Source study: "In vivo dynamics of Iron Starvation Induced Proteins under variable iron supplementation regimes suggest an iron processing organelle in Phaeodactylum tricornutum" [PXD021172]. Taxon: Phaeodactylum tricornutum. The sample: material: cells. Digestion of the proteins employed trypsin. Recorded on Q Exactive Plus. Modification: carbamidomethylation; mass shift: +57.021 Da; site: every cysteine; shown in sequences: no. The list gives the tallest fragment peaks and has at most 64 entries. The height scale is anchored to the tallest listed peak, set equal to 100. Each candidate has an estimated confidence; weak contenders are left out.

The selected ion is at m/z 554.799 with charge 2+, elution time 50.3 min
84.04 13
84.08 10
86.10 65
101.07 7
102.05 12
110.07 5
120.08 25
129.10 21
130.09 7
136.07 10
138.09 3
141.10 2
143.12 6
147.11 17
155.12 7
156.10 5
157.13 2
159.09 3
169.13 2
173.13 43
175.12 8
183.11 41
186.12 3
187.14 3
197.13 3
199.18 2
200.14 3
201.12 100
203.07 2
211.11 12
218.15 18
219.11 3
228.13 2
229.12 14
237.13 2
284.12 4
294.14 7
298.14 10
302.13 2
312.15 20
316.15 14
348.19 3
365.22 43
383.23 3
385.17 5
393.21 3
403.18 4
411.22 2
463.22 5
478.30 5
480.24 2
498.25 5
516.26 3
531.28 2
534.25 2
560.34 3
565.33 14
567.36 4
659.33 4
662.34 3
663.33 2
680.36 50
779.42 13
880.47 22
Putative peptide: EVTVDSIFAK
How sure: very strong
Close rivals: nothing close
Mods: none
Chemical formula: C50H81N11O17
Intensity explained: 73%
Bond coverage: 8 of 9
Species: Phaeodactylum tricornutum
Neutral mass: 1107.583 Da
Residues whose order the peaks leave open: E1-V2
Assignments: imm. E-H2O = 84.04, imm. K-NH3 = 84.08, imm. L/I = 86.10, a1 = 102.05, imm. F = 120.08, y1-H2O = 129.10, y1-NH3 = 130.09, y1 = 147.11, y2-H2O = 200.14, a2 = 201.12, int DS = 203.07, b2-H2O = 211.11, y2 = 218.15, int FA = 219.11, b2 = 229.12, int VDS-H2O = 284.12, int TVD-H2O = 298.14, int VDS = 302.13, b3-H2O = 312.15, int TVD = 316.15, y3-NH3 = 348.19, y3 = 365.22, int TVDS = 403.18, b4-H2O = 411.22, int DSIF = 463.22, y4 = 478.30, y5 = 565.33, y6-H2O = 662.34, y6-NH3 = 663.33, y6 = 680.36, y7 = 779.42, y8 = 880.47